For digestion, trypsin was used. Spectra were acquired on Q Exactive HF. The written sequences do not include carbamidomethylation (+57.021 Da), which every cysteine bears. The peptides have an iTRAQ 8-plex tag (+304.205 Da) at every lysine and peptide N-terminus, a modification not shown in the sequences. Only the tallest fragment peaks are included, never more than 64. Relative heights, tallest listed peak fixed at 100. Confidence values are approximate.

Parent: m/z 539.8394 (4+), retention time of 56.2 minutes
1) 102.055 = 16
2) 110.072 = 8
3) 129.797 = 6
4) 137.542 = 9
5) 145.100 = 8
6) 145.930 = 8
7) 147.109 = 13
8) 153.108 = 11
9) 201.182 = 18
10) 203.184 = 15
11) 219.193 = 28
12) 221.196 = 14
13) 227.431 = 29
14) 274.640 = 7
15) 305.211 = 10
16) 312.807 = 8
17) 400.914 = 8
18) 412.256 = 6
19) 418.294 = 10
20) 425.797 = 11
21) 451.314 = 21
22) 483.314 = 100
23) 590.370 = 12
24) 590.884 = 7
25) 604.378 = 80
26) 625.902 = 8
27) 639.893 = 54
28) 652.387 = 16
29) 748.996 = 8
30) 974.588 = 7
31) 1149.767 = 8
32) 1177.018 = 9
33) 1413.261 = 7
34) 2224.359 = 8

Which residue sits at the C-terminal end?
K, that is, lysine.

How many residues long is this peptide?
Residue count: 11.

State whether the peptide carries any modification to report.
No, nothing to report.

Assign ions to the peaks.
{"imm E": 102.055, "whole tag": 305.211, "b1": 418.294, "b2(2+)": 425.797, "y1": 451.314, "b3(2+)": 483.314, "b5(2+)": 604.378, "b6(2+)": 639.893, "y3": 652.387}

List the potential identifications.
1. LKDLEALLNSK - 99%